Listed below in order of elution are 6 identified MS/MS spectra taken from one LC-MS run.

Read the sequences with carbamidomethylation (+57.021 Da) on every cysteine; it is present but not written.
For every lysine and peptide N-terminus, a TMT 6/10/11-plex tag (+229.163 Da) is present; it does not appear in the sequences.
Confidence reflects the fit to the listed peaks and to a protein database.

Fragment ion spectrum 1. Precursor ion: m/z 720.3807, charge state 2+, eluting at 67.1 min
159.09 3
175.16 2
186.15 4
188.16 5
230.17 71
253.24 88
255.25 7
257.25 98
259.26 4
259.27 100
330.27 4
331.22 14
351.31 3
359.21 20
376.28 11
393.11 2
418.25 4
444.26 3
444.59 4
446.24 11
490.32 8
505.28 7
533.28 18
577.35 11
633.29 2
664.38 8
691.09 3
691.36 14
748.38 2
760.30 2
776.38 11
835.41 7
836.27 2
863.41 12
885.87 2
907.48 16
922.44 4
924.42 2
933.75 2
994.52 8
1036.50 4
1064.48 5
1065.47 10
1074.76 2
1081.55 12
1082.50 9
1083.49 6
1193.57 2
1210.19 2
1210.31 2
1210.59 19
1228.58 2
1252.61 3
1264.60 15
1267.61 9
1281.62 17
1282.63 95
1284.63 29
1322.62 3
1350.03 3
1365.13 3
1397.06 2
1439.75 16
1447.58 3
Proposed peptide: ESSWGSSNK [0.99]
Modifications: only the fixed ones
Chemical formula: C56[13C]8H100N14[15N]2O21
Monoisotopic mass: 1438.7458 Da
Precursor error: +0.7 ppm
Share of listed intensity explained: 31%
Neutral mass: 1438.747 Da
Ions assigned: 159.09 (imm(W)), 230.17 (tag ion), 331.22 (a1), 359.21 (b1), 376.28 (y1), 418.25 (a2), 446.24 (b2), 490.32 (y2), 505.28 (a3), 533.28 (b3), 577.35 (y3), 664.38 (y4), 748.38 (a5), 776.38 (b5), 863.41 (b6), 907.48 (y6), 994.52 (y7), 1064.48 (b8), 1081.55 (y8), 1439.75 (precursor)

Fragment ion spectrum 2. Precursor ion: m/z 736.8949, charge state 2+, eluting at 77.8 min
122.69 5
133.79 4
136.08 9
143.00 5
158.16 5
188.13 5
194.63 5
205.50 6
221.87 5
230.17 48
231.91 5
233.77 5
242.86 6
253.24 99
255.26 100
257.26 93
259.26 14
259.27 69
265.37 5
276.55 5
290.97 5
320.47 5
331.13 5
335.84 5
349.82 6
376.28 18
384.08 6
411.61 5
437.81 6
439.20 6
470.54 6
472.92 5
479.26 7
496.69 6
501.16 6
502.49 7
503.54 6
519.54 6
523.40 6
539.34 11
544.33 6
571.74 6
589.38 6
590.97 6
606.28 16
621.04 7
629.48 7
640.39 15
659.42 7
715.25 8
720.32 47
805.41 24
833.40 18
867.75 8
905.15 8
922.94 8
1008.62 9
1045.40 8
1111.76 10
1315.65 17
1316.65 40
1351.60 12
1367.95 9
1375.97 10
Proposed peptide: SCENITYK [0.90]
Modifications: only the fixed ones
Chemical formula: C58[13C]8H107N13[15N]2O20S
Monoisotopic mass: 1471.7747 Da
Precursor error: +0.4 ppm
Share of listed intensity explained: 22%
Neutral mass: 1471.775 Da
Ions assigned: 136.08 (imm(Y)), 230.17 (tag ion), 376.28 (y1), 539.34 (y2), 606.28 (b3), 640.39 (y3), 720.32 (b4), 805.41 (a5), 833.40 (b5)

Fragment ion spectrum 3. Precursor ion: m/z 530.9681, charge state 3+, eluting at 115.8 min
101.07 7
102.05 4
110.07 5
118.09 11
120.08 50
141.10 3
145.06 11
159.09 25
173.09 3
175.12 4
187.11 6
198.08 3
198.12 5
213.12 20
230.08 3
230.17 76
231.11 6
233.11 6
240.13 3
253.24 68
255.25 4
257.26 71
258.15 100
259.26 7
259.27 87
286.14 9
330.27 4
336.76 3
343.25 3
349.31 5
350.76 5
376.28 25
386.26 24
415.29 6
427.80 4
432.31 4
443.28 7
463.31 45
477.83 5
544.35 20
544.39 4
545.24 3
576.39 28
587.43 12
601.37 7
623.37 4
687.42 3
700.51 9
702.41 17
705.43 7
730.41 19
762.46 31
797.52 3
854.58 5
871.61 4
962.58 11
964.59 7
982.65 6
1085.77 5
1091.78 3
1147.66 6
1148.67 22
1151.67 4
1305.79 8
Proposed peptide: KLPGQFDNDV [0.90]
Modifications: only the fixed ones
Chemical formula: C66[13C]8H117N15[15N]2O21
Monoisotopic mass: 1589.8819 Da
Precursor error: +0.4 ppm
Share of listed intensity explained: 19%
Neutral mass: 1589.882 Da
Ions assigned: 101.07 (imm(Q)), 118.09 (y1), 120.08 (imm(F)), 230.17 (tag ion), 233.11 (y2), 350.76 (b2^2+), 427.80 (b4^2+), 587.43 (b1), 700.51 (b2), 854.58 (b4), 982.65 (b5)

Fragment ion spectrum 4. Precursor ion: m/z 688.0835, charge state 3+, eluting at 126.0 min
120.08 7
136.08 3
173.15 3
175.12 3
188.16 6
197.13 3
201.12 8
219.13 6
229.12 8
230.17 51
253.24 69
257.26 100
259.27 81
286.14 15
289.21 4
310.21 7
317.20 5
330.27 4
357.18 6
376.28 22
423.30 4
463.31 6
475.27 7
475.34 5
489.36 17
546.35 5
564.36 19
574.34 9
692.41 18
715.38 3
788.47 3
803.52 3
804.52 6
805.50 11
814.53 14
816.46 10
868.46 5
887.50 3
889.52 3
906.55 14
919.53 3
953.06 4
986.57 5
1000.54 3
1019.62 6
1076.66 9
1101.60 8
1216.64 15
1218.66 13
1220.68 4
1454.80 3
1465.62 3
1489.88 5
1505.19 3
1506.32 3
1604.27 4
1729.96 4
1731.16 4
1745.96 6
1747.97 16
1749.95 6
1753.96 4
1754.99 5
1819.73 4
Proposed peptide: STGVIEAVDKDLK [0.90]
Modifications: only the fixed ones
Chemical formula: C83[13C]12H163N18[15N]3O28
Monoisotopic mass: 2061.2290 Da
Precursor error: -0.2 ppm
Share of listed intensity explained: 22%
Neutral mass: 2061.229 Da
Ions assigned: 230.17 (tag ion), 289.21 (a1), 317.20 (b1), 376.28 (y1), 475.27 (b3), 489.36 (y2), 546.35 (a4), 574.34 (b4), 788.47 (a6), 816.46 (b6), 887.50 (b7), 986.57 (b8), 1076.66 (y5), 1101.60 (b9)

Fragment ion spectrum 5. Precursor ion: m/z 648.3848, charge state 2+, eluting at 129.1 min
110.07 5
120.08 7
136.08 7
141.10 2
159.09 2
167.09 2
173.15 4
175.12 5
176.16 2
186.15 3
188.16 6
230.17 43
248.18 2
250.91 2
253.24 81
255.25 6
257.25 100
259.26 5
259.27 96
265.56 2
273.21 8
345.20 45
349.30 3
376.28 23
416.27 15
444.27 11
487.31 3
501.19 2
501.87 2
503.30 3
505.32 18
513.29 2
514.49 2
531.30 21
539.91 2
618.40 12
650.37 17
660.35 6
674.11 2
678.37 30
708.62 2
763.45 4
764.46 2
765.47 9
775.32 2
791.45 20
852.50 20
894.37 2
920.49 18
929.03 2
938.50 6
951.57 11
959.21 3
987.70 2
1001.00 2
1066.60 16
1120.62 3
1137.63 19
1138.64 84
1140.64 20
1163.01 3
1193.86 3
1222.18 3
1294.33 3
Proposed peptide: DVSFLEK [0.99]
Modifications: only the fixed ones
Chemical formula: C54[13C]8H100N10[15N]2O17
Monoisotopic mass: 1294.7538 Da
Precursor error: +0.9 ppm
Share of listed intensity explained: 38%
Neutral mass: 1294.755 Da
Ions assigned: 120.08 (imm(F)), 230.17 (tag ion), 345.20 (b1), 376.28 (y1), 416.27 (a2), 444.27 (b2), 487.31 (y2-18), 503.30 (a3), 505.32 (y2), 513.29 (b3-18), 531.30 (b3), 618.40 (y3), 650.37 (a4), 660.35 (b4-18), 678.37 (b4), 765.47 (y4), 791.45 (b5), 852.50 (y5), 920.49 (b6), 951.57 (y6)

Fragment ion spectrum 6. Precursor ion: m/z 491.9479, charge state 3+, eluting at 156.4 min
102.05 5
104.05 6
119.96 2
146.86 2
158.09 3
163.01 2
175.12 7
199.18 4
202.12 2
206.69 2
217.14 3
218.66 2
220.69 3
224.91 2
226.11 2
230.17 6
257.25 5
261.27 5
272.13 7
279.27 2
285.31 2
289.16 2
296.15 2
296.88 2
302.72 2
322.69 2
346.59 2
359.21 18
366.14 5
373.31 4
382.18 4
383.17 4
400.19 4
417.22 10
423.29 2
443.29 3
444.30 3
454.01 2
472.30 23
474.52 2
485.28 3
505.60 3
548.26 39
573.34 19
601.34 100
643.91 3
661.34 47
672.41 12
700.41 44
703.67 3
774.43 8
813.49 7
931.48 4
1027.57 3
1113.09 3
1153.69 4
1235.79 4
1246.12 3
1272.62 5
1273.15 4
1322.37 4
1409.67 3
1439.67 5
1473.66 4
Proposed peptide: ELEVLLMQNR [0.99]
Modifications: only the fixed ones
Chemical formula: C61[13C]4H113N16[15N]O19S
Monoisotopic mass: 1472.8224 Da
Precursor error: -0.4 ppm
Share of listed intensity explained: 73%
Neutral mass: 1472.822 Da
Ions assigned: 102.05 (imm(E)), 104.05 (imm(M)), 158.09 (y1-17), 175.12 (y1), 230.17 (tag ion), 272.13 (y2-17), 289.16 (y2), 359.21 (b1), 400.19 (y3-17), 417.22 (y3), 444.30 (a2), 472.30 (b2), 548.26 (y4), 573.34 (a3), 601.34 (b3), 661.34 (y5), 672.41 (a4), 700.41 (b4), 774.43 (y6), 813.49 (b5)

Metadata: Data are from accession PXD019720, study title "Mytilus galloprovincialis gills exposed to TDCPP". The biological source of the sample is Mytilus galloprovincialis. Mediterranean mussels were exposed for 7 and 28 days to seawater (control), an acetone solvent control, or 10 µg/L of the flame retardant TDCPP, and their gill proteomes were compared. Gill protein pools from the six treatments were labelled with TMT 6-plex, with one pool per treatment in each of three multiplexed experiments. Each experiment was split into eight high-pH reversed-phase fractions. Recorded for this sample: run type: fraction series; material: gills; mixed conditions: control, solvent control (acetone) and TDCPP 10 µg/L at 7 and 28 days; extract: high pH reversed-phase peptide fraction; fraction: fraction 4. The sample was digested using trypsin. MS used: LTQ Orbitrap Elite.